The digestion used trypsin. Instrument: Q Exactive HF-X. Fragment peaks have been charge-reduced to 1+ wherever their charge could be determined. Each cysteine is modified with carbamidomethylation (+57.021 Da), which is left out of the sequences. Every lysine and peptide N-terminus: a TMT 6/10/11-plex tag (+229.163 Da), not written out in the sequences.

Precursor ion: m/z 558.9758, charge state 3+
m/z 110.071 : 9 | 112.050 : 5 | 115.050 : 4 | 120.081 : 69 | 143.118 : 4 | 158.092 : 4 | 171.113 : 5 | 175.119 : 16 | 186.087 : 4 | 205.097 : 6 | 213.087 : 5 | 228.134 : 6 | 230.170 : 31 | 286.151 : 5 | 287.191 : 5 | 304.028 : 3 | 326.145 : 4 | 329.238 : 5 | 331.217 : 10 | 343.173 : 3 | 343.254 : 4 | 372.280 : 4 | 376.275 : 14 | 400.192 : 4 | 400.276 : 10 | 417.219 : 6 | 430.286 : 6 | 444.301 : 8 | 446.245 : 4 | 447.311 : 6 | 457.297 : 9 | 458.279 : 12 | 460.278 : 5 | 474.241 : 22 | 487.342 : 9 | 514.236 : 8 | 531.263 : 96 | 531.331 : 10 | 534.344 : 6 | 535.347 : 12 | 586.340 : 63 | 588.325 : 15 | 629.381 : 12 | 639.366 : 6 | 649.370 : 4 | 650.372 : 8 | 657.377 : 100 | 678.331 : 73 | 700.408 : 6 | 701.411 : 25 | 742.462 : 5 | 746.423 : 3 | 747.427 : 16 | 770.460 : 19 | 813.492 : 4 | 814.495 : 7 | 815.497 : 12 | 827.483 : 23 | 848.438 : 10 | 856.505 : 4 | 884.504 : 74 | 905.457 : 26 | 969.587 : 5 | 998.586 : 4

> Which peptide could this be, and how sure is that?
GLGEALGGLFGGGGQR
Confidence: very strong

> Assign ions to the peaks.
175.119 y(1), 417.219 y(4), 474.241 y(5), 531.263 y(6), 678.331 y(7), 848.438 y(9), 905.457 y(10), 287.191 b(1), 400.276 b(2), 457.297 b(3), 586.340 b(4), 657.377 b(5), 770.460 b(6), 827.483 b(7), 884.504 b(8), 158.092 y(1)-NH3, 286.151 y(2)-NH3, 343.173 y(3)-NH3, 400.192 y(4)-NH3, 514.236 y(6)-NH3, 639.366 b(5)-H2O, 372.280 a(2), 629.381 a(5), 742.462 a(6), 856.505 a(8), 115.050 internal GG, 143.118 internal LG-CO, 171.113 internal LG, 186.087 internal GQ, 205.097 internal FG, 228.134 internal LGG, 120.081 Imm-F, 230.170 whole tag